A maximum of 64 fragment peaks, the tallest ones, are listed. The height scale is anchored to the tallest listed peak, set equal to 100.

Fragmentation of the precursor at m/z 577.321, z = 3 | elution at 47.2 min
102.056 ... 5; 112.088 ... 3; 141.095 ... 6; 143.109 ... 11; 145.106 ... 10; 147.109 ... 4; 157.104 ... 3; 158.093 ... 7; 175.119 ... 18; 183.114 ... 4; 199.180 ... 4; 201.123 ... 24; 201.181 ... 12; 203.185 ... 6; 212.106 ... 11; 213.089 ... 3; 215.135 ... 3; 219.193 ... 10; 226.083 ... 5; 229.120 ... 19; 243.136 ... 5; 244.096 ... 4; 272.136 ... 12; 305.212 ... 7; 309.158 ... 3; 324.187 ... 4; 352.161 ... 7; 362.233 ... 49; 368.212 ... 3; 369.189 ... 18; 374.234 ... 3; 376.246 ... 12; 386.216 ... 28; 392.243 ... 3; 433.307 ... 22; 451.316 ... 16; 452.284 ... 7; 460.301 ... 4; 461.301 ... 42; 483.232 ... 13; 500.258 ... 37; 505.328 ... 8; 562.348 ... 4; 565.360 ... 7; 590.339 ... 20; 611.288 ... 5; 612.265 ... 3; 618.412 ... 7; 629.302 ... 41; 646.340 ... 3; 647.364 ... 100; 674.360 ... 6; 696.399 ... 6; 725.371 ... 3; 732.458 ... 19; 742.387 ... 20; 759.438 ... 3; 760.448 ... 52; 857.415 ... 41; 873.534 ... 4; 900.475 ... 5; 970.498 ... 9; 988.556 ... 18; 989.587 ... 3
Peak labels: 175.119 y1, 386.216 y3, 500.258 y4, 629.302 y5, 742.387 y6, 857.415 y7, 970.498 y8, 362.233 b1, 461.301 b2, 590.339 b3, 647.364 b4, 760.448 b5, 873.534 b6, 988.556 b7, 158.093 y1-NH3, 272.136 y2-NH3, 369.189 y3-NH3, 483.232 y4-NH3, 611.288 y5-H2O, 612.265 y5-NH3, 725.371 y6-NH3, 433.307 a2, 562.348 a3, 732.458 a5, 201.123 internal VE-CO, 229.120 internal VE, 243.136 internal IE, 102.056 imm. E, 112.088 imm. R-NH3, 305.212 tag ion
Interpretation: (itraq8)-GVEGLIDIENPNR
Certainty: 90%
Modified residues: an iTRAQ 8-plex tag on the N-terminus
Theoretical neutral mass: 1728.9313 Da
Bonds covered: 11 of 12
Protein match: 28 kDa heat- and acid-stable phosphoprotein (PDAP1, Q13442)
Location: 76-88
Species: Homo sapiens
Neutral mass: 1728.941 Da

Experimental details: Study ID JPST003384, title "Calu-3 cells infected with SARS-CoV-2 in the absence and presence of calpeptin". The sample was taken from Homo sapiens. Sample details: strain: Calu-3; material: cells. enzyme=trypsin. Instrument | TripleTOF 5600.